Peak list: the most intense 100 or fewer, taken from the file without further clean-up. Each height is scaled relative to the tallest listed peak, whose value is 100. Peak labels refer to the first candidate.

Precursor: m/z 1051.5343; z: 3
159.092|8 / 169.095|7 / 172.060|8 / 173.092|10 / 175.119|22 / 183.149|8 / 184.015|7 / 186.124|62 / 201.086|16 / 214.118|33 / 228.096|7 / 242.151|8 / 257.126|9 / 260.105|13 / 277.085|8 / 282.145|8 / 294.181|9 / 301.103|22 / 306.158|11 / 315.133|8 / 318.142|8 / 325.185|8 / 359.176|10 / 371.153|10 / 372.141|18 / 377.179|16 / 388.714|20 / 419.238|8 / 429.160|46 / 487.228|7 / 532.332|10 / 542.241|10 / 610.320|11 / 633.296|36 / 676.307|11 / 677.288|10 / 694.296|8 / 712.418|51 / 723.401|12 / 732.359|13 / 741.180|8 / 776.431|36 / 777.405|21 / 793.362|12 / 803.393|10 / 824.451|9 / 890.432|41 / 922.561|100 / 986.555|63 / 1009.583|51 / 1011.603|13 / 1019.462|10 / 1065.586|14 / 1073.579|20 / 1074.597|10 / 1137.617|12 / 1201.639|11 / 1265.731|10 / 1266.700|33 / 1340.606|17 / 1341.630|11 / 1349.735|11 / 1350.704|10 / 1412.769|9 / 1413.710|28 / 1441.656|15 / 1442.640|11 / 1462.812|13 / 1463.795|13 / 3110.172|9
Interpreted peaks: [(175.119, "y1 +R"), (306.158, "y2 +M"), (419.238, "y3 +L"), (532.332, "y4 +L"), (776.431, "y6 +PM(+15.99)"), (388.714, "y6++"), (986.555, "y8 +PL"), (1073.579, "y9 +S"), (1201.639, "y10 +Q"), (214.118, "b2 +NV"), (377.179, "b3 +Y"), (694.296, "b6 +TSE"), (793.362, "b7 +V"), (712.418, "y6-CH4SO"), (1009.583, "y9-CH4SO"), (1413.710, "y12-CH4SO"), (359.176, "b3-H2O"), (676.307, "b6-H2O"), (677.288, "b6-NH3"), (186.124, "a2"), (487.228, "internal VMQQ")]
Peptide matches:
#1 NVYTSEVLAVVMQQLM(+15.99)EQSPLPM(+15.99)LLMR 0.65
#2 NVYTSEVLAVVM(+15.99)QQLMEQSPLPM(+15.99)LLMR 0.25
The fragments leave the site open.
Protein match: Symplekin (SYMPK, Q92797) | Neutral mass: 3151.581 Da

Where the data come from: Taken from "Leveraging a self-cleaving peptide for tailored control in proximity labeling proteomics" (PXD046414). Organism(s): Homo sapiens. Experimental condition: material: cells; extract: streptavidin pull-down of biotinylated proteins. Digestion: trypsin. Measured on Q Exactive HF. The peak lists were processed by MaxQuant, which moves fragments of known charge to their 1+ m/z.